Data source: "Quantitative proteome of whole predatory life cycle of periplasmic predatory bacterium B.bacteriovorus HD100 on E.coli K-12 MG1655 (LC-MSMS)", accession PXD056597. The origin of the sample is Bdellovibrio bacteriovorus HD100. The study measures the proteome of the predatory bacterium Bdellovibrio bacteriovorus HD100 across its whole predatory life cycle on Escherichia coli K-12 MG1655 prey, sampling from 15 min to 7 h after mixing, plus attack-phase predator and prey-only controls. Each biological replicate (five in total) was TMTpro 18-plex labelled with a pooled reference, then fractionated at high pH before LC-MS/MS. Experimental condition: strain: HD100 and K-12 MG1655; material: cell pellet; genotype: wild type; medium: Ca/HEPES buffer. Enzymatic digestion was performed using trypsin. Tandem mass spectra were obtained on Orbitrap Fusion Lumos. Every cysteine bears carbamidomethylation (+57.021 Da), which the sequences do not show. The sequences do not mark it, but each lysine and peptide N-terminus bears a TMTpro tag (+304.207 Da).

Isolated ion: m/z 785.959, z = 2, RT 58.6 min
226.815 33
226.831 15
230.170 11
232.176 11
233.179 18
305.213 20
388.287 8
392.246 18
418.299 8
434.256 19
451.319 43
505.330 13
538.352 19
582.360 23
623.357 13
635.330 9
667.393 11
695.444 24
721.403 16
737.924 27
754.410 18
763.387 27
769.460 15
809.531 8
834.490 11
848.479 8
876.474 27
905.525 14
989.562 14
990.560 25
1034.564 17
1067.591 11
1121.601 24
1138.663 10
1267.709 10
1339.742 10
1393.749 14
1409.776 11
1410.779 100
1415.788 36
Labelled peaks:
* 305.213 = intact tag
* 434.256 = b1
* 451.319 = y1
* 582.360 = y2
* 635.330 = b3
* 695.444 = y3
* 763.387 = b4
* 848.479 = a5
* 876.474 = b5
* 989.562 = b6
Putative peptide: ESNQILMK - very strong
Modifications: only the fixed ones | Monoisotopic mass: 1569.9046 Da | Explained intensity: 28% | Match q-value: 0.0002 | Observed mass: 1569.903 Da | Stretches of unproven order: S2-N3